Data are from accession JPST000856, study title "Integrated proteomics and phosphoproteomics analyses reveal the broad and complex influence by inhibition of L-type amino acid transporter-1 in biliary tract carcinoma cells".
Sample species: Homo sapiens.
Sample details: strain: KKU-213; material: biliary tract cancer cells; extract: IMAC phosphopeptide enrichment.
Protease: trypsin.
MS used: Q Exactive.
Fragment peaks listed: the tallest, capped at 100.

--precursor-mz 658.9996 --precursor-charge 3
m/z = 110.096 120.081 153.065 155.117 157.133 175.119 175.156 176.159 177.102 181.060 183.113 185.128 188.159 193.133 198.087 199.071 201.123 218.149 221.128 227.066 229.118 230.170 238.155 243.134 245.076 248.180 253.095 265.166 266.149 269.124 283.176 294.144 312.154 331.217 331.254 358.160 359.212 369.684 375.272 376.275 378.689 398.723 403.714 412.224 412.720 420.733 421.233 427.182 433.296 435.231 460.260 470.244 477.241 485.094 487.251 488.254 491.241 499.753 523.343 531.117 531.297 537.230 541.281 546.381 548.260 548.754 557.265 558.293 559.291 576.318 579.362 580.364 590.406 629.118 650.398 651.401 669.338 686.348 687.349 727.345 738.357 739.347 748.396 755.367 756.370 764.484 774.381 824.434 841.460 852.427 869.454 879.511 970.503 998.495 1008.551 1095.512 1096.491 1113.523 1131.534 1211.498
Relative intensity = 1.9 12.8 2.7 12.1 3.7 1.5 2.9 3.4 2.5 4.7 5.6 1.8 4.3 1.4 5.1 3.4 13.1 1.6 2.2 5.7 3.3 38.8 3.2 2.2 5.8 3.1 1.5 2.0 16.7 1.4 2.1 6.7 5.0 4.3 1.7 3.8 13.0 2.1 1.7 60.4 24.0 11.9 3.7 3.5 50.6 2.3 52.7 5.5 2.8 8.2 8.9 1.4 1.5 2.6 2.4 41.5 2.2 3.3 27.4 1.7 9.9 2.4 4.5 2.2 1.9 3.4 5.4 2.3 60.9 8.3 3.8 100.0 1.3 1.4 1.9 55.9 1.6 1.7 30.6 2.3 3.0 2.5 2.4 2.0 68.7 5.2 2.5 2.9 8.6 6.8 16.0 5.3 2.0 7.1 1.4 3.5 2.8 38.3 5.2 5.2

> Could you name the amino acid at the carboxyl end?
Lysine, K.

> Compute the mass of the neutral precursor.
1973.977 Da, obtained as 3 × (m/z − 1.00728).

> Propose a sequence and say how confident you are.
#1 [+229.1629]-EEAQS[+79.9663]LEDLAGFK[+229.1629] | 99%

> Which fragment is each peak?
y(3)	580.36
b(5)-98	756.37
b(3)	559.29
y(1)	376.28
y(4)	651.40
b(2)	488.25
tag ion	230.17
b(8)-98	1113.52
b(4)	687.35
y(2)	523.34
b(6)-98	869.45
internal-DL-28	201.12
b(1)	359.21
F immonium	120.08
a(3)	531.30
a(2)	460.26
b(7)-98	998.50
internal-ED	245.08
internal-ED-18	227.07
y(6)	879.51
b(8)	1211.50
y(5)	764.48
b(3)-18	541.28
a(1)	331.22
internal-LED	358.16
internal-LA-28	157.13
internal-DL	229.12
internal-LE	243.13
internal-LA	185.13
b(4)-18	669.34
b(2)-18	470.24
y(7)	1008.55

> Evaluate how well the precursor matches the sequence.
Since the calculated m/z is 658.9990, the error works out to +0.9 ppm.

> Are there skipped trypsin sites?
No, none.

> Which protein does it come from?
Proliferation marker protein Ki-67 (MKI67, P46013), residues 1094 to 1106.

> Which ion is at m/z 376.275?
What appears at m/z 376.275 is y(1), namely the last residue (K), charge 1+.